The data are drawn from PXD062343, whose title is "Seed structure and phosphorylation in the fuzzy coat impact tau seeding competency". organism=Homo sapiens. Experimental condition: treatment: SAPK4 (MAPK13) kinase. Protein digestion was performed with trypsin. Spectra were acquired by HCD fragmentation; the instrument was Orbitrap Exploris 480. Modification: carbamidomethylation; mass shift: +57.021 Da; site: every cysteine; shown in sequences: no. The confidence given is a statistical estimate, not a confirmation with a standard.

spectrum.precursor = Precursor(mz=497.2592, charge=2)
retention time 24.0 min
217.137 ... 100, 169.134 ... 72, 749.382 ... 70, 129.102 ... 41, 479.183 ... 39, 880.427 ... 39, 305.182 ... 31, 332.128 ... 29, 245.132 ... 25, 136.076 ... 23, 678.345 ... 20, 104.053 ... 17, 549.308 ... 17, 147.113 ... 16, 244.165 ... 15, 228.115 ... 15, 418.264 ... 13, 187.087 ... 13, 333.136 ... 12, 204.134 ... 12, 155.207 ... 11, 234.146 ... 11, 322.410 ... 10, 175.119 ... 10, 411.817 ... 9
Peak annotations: [(104.05, "imm M"), (129.10, "y1-H2O"), (147.11, "y1"), (204.13, "y2"), (217.14, "a2"), (245.13, "b2"), (305.18, "y3"), (332.13, "int. MAE"), (418.26, "y4"), (549.31, "y5"), (678.35, "y6"), (749.38, "y7"), (880.43, "y8")]
ID: IMAEMITGK - weak, 50% or IMAEMLTGK - weak, 50%
The I/L forms fit the peaks equally well.
Observed mass: 992.504 Da